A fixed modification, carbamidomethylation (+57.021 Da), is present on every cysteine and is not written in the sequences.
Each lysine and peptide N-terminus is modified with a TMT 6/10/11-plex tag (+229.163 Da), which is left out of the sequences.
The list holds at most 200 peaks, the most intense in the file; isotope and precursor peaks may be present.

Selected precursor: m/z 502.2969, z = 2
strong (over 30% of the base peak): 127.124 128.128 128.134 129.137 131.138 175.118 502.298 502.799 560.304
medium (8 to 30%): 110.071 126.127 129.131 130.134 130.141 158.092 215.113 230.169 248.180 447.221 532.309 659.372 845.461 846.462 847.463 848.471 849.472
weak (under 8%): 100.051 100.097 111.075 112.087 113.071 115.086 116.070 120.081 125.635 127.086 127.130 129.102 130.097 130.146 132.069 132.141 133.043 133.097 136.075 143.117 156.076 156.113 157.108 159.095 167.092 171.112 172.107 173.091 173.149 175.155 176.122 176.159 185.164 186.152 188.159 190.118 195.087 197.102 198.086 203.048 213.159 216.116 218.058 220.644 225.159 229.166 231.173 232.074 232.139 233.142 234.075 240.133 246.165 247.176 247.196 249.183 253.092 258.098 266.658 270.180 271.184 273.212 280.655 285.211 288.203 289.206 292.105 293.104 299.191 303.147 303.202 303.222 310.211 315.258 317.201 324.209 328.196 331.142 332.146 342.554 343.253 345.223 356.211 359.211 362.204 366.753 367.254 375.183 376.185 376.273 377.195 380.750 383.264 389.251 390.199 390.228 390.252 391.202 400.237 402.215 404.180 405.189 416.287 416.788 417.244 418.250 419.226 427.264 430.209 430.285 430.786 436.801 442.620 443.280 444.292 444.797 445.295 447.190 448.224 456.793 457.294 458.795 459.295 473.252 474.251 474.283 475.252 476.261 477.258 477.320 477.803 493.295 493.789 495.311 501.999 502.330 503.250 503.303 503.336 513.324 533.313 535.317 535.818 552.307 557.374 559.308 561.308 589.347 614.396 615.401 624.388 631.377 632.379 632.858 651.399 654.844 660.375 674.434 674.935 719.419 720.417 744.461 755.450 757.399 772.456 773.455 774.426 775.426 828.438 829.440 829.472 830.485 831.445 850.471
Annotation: 175.118 y1 +R, 232.139 y2 +G, 345.223 y3 +I, 444.292 y4 +V, 557.374 y5 +L, 614.396 y6 +G, 390.199 b1 +C, 447.221 b2 +G, 560.304 b3 +L, 659.372 b4 +V, 772.456 b5 +I, 829.472 b6 +G, 157.108 y1-H2O, 158.092 y1-NH3, 215.113 y2-NH3, 328.196 y3-NH3, 427.264 y4-NH3, 299.191 y6-NH3++, 362.204 a1, 419.226 a2, 532.309 a3, 631.377 a4, 744.461 a5, 493.295 precursor-H2O++, 493.789 precursor-NH3++, 502.298 precursor++, 143.117 int(GL-CO), 171.112 int(GL), 185.164 int(LV-CO), 213.159 int(LV), 270.180 int(GLV), 383.264 int(GLVI), 112.087 R-NH3 immonium, 133.043 C(cam) immonium, 230.169 intact tag, 126.127 reporter, 127.124 reporter, 127.130 reporter, 128.128 reporter, 128.134 reporter, 129.131 reporter, 129.137 reporter, 130.134 reporter, 130.141 reporter, 130.146 reporter, 131.138 reporter, 132.141 reporter isotope, 159.095 y1-NH3 isotope, 176.122 y1 isotope, 216.116 y2-NH3 isotope, 231.173 intact tag isotope, 233.142 y2 isotope, 271.184 int(GLV) isotope, 391.202 b1 isotope, 445.295 y4 isotope, 448.224 b2 isotope, 502.799 precursor++ isotope, 503.303 precursor++ 2nd isotope, 533.313 a3 isotope, 561.308 b3 isotope, 615.401 y6 isotope, 632.379 a4 isotope, 660.375 b4 isotope, 773.455 b5 isotope
Proposed peptide: CGLVIGR (99%)
PTMs: only the fixed ones
Formula: C40[13C]4H79N12[15N]O11S
Monoisotopic mass: 1002.5847 Da
Mass error: -5.5 ppm
Matched intensity: 71%
Backbone bonds with an ion: 6 of 6
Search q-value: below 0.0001
Protein match: Far upstream element-binding protein 2 (Khsrp, Q3U0V1)
Protein's organism: Mus musculus

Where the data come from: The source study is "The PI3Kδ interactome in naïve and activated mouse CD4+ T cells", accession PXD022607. Sample organism: Mus musculus. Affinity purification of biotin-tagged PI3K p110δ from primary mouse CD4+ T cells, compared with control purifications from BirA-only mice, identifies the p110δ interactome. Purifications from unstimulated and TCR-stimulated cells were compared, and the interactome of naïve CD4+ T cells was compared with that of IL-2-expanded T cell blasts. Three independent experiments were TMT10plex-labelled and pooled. Sample conditions: material: CD4+ T cell blasts; extract: streptavidin affinity purification; mixed: p110δ-AviTag vs control pull-down, unstimulated vs TCR-stimulated. Cleavage enzyme: trypsin. Instrument: Q Exactive Plus; fragmentation: HCD.